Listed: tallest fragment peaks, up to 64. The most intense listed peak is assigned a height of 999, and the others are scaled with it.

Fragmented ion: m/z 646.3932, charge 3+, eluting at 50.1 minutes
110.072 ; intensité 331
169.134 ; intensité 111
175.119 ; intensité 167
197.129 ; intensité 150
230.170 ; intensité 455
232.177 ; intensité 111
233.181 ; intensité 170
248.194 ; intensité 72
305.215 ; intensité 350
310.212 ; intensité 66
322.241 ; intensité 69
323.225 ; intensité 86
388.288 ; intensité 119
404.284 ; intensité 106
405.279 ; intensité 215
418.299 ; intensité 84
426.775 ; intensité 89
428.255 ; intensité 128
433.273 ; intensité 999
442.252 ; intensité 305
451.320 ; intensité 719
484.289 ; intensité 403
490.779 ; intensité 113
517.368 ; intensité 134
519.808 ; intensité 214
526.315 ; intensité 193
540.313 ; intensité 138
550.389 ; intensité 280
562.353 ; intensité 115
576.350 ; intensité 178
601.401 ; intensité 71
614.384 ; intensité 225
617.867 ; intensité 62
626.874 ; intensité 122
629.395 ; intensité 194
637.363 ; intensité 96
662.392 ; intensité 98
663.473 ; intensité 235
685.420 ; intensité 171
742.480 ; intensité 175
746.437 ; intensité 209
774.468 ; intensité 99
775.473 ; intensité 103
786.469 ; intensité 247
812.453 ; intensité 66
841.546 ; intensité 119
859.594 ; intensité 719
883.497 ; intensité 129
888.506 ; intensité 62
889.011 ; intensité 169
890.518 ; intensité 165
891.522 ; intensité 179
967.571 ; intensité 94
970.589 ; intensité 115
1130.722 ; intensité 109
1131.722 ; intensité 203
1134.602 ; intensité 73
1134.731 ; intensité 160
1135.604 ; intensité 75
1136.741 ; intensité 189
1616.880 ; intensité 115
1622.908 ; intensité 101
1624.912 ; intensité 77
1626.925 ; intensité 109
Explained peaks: 451.320 [y1+], 484.289 [b3++], 305.215 [tag ion], 786.469 [y4+], 614.384 [y2+], 519.808 [b4++], 576.350 [b5++], 685.420 [y3+], 626.874 [b6++], 970.589 [y6+], 662.392 [b7++], 967.571 [b3+], 426.775 [b2++], 617.867 [b6-H2O++]
Rank 1: [+304.2071]-K[+304.2071]DDAITAYK[+304.2071], probability 0.99
Monoisotopic mass: 1936.1451 Da
Mass error: +6.5 ppm
Intensity explained: 26%
Protein: Polymerase delta-interacting protein 3 (POLDIP3, Q9BY77)
Position in protein: 324-332
Protein's organism: Homo sapiens

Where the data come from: Sample details: organism: Homo sapiens; influenza A virus; strain: A549; material: cells; fraction: F14. Enzyme used for proteolysis: trypsin. The data were collected using HCD fragmentation.